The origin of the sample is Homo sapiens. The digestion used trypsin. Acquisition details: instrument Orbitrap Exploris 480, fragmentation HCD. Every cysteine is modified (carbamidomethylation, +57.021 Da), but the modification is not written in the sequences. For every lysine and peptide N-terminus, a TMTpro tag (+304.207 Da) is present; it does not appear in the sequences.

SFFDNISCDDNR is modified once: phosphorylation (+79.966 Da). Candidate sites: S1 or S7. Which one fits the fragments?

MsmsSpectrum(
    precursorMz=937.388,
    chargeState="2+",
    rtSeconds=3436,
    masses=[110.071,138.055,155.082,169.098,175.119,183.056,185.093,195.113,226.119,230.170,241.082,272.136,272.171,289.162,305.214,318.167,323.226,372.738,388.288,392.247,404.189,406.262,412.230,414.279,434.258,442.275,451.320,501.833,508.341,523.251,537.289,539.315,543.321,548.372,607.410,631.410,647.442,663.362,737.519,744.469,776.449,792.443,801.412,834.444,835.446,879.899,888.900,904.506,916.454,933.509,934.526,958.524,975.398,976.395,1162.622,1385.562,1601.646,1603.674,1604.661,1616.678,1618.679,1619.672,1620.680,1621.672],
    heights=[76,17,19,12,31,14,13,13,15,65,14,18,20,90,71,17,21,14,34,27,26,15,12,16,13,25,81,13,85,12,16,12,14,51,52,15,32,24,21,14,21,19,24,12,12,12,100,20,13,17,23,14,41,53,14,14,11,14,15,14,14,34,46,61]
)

The evidence from b_1 at 392.247, b_2 at 539.315 and b_4 at 801.412 fits S7 and not S1. The position is S7, as in SFFDNIS(+79.97)CDDNR.

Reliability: very strong, 99%
Peak identities: y_1 at 175.119, y_2-NH3 at 272.136, y_2 at 289.162, cleaved tag at 305.214, b_1 at 392.247, y_3 at 404.189, b_2 at 539.315, b_4 at 801.412, y_8-H3PO4 at 975.398